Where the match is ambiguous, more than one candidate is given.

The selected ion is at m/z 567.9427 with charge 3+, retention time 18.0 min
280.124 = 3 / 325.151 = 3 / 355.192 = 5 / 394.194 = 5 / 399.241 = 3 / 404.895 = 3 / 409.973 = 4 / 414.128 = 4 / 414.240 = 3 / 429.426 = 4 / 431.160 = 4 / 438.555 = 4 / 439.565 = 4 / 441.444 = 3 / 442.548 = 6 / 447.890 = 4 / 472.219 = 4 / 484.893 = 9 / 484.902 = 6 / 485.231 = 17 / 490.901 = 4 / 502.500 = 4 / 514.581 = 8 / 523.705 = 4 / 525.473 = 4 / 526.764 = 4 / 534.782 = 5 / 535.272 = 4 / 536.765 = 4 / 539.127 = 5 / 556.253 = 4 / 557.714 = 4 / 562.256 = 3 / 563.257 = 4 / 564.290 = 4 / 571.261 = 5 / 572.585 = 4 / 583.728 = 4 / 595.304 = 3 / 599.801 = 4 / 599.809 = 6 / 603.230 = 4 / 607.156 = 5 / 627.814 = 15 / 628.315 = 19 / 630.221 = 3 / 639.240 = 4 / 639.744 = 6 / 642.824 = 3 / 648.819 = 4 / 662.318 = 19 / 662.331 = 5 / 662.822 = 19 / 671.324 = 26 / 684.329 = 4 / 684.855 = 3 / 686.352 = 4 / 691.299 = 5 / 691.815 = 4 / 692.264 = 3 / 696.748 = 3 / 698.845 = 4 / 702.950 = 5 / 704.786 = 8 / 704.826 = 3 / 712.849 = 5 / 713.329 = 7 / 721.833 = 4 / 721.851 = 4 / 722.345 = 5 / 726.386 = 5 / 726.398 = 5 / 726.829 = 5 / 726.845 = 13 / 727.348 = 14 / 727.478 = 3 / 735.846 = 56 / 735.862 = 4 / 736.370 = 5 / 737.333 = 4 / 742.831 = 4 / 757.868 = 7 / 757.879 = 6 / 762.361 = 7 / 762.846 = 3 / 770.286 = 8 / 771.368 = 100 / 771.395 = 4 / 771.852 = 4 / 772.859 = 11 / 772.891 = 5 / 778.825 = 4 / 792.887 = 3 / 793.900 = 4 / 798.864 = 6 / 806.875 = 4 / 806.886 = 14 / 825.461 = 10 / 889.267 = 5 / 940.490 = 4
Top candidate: HKAFLEVNEEGSEAAA
Conf.: 99%
Modified residues: none
Precursor error: +3.3 ppm
Share of listed intensity explained: 46%
Cleavages seen: 8 of 15
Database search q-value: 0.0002
Observed mass: 1700.806 Da
Matched peaks:
355.19 → b6-NH3^2
534.78 → b9^2
562.26 → precursor-NH3^3
627.81 → b11^2
628.32 → b11^2 M+1
662.32 → b12-H2O^2
662.82 → b12-NH3^2
671.32 → b12^2
726.40 → b6
726.85 → b13-H2O^2
727.35 → b13-NH3^2
735.85 → b13^2
762.36 → b14-H2O^2
762.85 → b14-NH3^2
771.37 → b14^2
806.89 → b15^2
825.46 → b7

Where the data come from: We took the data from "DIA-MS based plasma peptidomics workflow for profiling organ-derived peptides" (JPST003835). Sample: Mus musculus. Recorded for this sample: material: liver; extract: endogenous peptide extract. Undigested sample; no protease applied. Spectra were acquired on timsTOF HT.